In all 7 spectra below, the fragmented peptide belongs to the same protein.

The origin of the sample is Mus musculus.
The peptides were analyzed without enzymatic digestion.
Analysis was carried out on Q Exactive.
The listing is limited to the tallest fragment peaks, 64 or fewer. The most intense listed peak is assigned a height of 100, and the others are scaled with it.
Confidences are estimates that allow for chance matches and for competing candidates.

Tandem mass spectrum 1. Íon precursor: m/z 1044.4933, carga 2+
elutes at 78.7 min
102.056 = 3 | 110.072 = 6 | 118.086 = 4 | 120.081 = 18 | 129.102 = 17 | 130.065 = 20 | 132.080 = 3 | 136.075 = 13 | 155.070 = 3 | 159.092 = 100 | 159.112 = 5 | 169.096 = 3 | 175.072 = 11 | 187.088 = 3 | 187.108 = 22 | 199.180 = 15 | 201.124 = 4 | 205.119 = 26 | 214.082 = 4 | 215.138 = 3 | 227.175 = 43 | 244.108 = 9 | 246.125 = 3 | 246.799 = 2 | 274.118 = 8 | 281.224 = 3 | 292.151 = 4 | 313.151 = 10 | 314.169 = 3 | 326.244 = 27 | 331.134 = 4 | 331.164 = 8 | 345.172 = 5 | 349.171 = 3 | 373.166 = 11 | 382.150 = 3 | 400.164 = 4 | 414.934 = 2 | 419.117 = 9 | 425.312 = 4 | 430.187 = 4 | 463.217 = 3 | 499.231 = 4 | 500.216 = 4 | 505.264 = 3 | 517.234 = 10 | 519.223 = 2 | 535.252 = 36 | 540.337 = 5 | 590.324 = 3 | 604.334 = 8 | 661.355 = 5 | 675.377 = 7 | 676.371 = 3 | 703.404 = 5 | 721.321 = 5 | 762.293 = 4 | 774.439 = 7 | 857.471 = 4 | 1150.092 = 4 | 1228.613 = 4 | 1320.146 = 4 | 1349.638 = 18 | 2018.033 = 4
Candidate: LLVVDYATC[+57.0215]SSASWWGSSV
Probability correct: 0.99
Peak labels:
118.086: y1
136.075: imm(Y)
159.092: imm(W)
175.072: internal SS
187.108: y2-H2O
199.180: a2
205.119: y2
227.175: b2
244.108: internal WG
246.125: internal SW-CO
274.118: internal SW
292.151: y3
314.169: internal VVD
326.244: b3
331.164: y4-H2O
345.172: internal WW-CO
349.171: y4
373.166: internal WW
425.312: b4
430.187: internal WWG
535.252: y5
540.337: b5
703.404: b6
774.439: b7
857.471: b8-H2O
1349.638: b13-H2O

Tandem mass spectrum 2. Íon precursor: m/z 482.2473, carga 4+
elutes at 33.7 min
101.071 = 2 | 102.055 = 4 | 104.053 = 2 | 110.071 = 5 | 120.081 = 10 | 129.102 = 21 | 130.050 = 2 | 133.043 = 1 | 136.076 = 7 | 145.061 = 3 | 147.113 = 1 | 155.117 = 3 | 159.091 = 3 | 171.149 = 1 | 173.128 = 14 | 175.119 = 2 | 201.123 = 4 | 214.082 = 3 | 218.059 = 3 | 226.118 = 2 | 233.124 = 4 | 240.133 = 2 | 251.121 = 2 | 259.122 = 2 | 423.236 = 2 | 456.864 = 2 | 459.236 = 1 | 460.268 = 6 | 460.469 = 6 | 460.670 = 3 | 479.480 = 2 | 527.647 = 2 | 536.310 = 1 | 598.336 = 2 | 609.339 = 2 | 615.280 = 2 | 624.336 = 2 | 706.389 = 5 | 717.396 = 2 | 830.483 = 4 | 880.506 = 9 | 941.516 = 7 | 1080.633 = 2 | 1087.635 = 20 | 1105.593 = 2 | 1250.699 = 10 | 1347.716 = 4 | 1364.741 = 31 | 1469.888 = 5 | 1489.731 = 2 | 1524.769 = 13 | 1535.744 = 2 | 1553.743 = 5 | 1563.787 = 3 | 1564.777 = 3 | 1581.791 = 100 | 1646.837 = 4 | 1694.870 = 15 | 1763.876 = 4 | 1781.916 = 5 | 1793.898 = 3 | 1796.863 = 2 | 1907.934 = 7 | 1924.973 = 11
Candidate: GSSLGC[+57.0215]NYPRKPSVFTR
Probability correct: 0.99
Peak labels:
120.081: imm(F)
133.043: imm(C(cam))
136.076: imm(Y)
145.061: b2
173.128: internal SL-CO
175.119: y1
201.123: internal SL
214.082: b3-H2O
218.059: internal GC[+57.0215]
423.236: y3
609.339: y5
706.389: y6
1087.635: y9
1250.699: y10
1347.716: y11-NH3
1364.741: y11
1524.769: y12
1563.787: y13-H2O
1564.777: y13-NH3
1581.791: y13
1694.870: y14
1781.916: y15

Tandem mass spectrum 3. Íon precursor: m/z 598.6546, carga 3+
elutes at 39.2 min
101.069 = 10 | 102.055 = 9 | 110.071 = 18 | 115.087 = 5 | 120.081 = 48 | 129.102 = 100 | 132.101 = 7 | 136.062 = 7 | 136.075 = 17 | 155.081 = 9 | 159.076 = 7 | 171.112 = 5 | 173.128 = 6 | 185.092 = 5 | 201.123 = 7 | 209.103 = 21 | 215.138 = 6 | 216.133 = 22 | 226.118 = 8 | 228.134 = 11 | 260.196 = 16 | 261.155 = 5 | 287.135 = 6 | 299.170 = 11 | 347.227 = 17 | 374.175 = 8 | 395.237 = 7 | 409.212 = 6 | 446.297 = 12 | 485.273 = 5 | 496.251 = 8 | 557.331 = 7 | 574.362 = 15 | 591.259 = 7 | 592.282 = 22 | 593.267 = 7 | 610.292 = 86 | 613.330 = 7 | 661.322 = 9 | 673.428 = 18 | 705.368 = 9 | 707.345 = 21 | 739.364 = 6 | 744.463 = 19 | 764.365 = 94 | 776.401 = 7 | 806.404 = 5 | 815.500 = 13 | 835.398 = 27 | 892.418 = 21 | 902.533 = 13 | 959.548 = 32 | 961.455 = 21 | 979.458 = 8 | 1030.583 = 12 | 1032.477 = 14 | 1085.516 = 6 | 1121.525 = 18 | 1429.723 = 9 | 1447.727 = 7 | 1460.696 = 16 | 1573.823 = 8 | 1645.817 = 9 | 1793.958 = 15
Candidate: AHSLSNPGAGSAAVQVSKL
Probability correct: 0.99
Peak labels:
101.069: imm(Q)
110.071: imm(H)
132.101: y1
155.081: internal PG
159.076: internal SA
171.112: internal AV
173.128: internal SL-CO
201.123: internal SL
209.103: b2
215.138: y4-NH3^2
216.133: internal SK
226.118: internal PGA
228.134: internal VQ
260.196: y2
287.135: internal AGSA
299.170: internal AVQ
347.227: y3
374.175: b8-NH3^2
409.212: b4
446.297: y4
496.251: b5
557.331: y5-NH3
574.362: y5
592.282: b6-H2O
593.267: b6-NH3
610.292: b6
673.428: y6
707.345: b7
744.463: y7
764.365: b8
815.500: y8
835.398: b9
892.418: b10
902.533: y9
959.548: y10
961.455: b11-H2O
979.458: b11
1030.583: y11
1032.477: b12-H2O
1121.525: b13
1429.723: b16-H2O
1447.727: b16
1645.817: b18-NH3
1793.958: parent

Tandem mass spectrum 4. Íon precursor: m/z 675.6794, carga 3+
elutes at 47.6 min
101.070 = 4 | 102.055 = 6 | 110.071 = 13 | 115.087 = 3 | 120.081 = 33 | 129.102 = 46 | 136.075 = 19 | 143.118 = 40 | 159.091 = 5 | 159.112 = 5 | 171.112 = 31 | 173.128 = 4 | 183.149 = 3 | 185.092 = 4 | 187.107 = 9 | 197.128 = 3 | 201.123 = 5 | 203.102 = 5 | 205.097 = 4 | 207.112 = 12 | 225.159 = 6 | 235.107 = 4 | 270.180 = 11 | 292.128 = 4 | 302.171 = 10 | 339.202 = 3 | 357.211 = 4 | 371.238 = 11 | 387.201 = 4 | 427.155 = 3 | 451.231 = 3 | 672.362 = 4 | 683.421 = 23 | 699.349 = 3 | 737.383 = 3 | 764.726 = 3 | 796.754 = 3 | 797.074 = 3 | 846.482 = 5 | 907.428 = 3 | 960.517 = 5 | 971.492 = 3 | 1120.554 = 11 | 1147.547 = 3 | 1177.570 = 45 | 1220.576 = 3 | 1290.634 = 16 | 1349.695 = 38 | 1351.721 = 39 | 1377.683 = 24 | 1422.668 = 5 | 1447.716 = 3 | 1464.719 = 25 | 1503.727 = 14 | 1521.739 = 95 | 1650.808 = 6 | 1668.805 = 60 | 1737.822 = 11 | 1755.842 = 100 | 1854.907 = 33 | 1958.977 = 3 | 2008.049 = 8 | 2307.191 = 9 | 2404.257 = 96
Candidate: GIVSFGSSLGC[+57.0215]NYPRKPSV
Probability correct: 0.99
Peak labels:
120.081: imm(F)
136.075: imm(Y)
143.118: a2
171.112: b2
173.128: internal SL-CO
185.092: internal PS
187.107: y2-H2O
201.123: internal SL
205.097: internal FG
207.112: internal SF-CO
235.107: internal SF
270.180: b3
292.128: internal SFG
302.171: y3
339.202: b4-H2O
357.211: b4
683.421: y6
846.482: y7
960.517: y8
1120.554: y9
1177.570: y10
1377.683: y12
1464.719: y13
1503.727: y14-H2O
1521.739: y14
1650.808: y15-H2O
1668.805: y15
1737.822: y16-H2O
1755.842: y16
1854.907: y17

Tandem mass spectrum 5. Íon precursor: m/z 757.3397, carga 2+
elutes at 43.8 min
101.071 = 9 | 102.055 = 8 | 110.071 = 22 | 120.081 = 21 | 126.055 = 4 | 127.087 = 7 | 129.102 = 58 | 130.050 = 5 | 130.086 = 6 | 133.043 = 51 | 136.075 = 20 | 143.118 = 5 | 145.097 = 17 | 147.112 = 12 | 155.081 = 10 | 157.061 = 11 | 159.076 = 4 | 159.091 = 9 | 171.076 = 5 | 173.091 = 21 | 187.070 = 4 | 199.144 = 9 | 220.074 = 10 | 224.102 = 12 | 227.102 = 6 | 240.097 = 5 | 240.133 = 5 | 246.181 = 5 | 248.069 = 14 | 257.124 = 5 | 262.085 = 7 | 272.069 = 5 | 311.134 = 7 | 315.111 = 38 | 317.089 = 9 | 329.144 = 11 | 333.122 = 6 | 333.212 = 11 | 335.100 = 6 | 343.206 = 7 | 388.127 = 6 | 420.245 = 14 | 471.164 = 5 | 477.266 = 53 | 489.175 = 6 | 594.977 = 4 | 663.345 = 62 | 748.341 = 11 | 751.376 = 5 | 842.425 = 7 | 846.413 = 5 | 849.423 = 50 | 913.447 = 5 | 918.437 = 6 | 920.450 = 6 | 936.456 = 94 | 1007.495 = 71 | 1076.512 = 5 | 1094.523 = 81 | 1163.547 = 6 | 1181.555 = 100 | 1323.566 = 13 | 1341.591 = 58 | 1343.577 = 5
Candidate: ATC[+57.0215]SSASWWGSSVK
Probability correct: 0.99
Peak labels:
129.102: y1-H2O
130.086: y1-NH3
133.043: imm(C(cam))
145.097: a2
147.112: y1
155.081: b2-H2O
159.076: internal SA
159.091: imm(W)
173.091: b2
220.074: internal C[+57.0215]S-CO
246.181: y2
248.069: internal C[+57.0215]S
262.085: internal TC[+57.0215]
315.111: b3-H2O
317.089: internal C[+57.0215]SS-H2O
333.122: b3
333.212: y3
335.100: internal C[+57.0215]SS
420.245: y4
477.266: y5
489.175: b5-H2O
663.345: y6
748.341: parent-H2O^2
849.423: y7
918.437: y8-H2O
936.456: y8
1007.495: y9
1076.512: y10-H2O
1094.523: y10
1163.547: y11-H2O
1181.555: y11
1323.566: y12-H2O
1341.591: y12

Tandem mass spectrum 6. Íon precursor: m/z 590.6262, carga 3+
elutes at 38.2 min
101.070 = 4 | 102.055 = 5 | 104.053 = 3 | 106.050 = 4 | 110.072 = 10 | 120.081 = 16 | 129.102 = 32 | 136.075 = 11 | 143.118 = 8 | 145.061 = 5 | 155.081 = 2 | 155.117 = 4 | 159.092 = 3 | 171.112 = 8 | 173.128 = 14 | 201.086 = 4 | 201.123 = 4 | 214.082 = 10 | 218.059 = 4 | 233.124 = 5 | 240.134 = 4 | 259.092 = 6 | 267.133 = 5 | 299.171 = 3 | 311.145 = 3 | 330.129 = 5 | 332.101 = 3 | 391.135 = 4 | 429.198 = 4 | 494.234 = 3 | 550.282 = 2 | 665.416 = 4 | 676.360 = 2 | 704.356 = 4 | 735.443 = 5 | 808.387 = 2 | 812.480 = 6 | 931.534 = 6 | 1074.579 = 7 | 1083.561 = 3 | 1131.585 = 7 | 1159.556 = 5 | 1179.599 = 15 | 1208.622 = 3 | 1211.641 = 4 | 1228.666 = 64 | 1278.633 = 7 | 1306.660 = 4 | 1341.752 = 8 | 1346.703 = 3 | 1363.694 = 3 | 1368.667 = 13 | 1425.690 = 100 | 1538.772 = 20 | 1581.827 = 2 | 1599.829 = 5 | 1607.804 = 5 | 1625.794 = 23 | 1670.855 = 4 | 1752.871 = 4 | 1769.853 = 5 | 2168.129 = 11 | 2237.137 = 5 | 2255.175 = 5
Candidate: GSSLGC[+57.0215]NYPRKPSVFT
Probability correct: 0.99
Peak labels:
102.055: y1-H2O
120.081: imm(F)
136.075: imm(Y)
145.061: b2
173.128: internal SL-CO
201.123: internal SL
214.082: b3-H2O
218.059: internal GC[+57.0215]
267.133: y2
332.101: internal GC[+57.0215]N
550.282: y5
931.534: y8
1368.667: y11
1425.690: y12
1538.772: y13
1607.804: y14-H2O
1625.794: y14
1769.853: parent
Another precursor seems to contribute: VAEEIPGPNQPLYSKK, charge 3, m/z 590.65; its peaks: b2 171.112, b4 429.198, y11 1228.666, y12 1341.752, y14 1599.829

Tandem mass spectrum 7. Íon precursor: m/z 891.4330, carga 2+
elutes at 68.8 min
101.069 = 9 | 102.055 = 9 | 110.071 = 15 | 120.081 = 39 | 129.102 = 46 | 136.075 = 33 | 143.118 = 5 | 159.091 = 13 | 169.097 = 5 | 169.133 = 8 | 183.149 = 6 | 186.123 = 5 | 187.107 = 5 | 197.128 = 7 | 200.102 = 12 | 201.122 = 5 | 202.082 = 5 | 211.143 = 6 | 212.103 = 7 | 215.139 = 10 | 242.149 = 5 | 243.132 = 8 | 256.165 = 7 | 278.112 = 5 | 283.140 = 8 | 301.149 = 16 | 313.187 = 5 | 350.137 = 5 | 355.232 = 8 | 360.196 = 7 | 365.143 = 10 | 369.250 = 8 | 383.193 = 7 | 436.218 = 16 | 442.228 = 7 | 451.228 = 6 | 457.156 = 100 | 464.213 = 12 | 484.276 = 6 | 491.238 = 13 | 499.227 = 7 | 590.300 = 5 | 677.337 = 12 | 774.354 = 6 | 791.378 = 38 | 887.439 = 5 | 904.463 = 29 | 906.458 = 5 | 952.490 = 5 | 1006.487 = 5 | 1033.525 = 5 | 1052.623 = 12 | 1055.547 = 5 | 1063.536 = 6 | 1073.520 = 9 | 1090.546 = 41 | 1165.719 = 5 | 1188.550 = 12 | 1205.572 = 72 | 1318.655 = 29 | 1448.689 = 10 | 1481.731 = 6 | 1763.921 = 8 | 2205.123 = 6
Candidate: VSNYIDWINSVMARN
Probability correct: 0.99
Peak labels:
136.075: imm(Y)
159.091: imm(W)
169.097: b2-H2O
187.107: b2
202.082: internal SN
278.112: internal NY
283.140: b3-H2O
301.149: b3
360.196: y3
365.143: internal SNY
436.218: a4
464.213: b4
491.238: y4
590.300: y5
677.337: y6
774.354: y7-NH3
791.378: y7
887.439: y8-NH3
904.463: y8
1073.520: y9-NH3
1090.546: y9
1188.550: y10-NH3
1205.572: y10
1318.655: y11
1481.731: y12

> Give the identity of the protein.
Chymotrypsin-like elastase family member 2A (Cela2a, P05208).

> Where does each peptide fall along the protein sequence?
AHSLSNPGAGSAAVQVSKL (89-107), LLVVDYATCSSASWWGSSV (180-198), ATCSSASWWGSSVK (186-199), GIVSFGSSLGCNYPRKPSV (235-253), GSSLGCNYPRKPSVFT (240-255), GSSLGCNYPRKPSVFTR (240-256), VSNYIDWINSVMARN (257-271).

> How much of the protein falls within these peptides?
The sequence coverage is 76 of 271 residues, equal to 28%.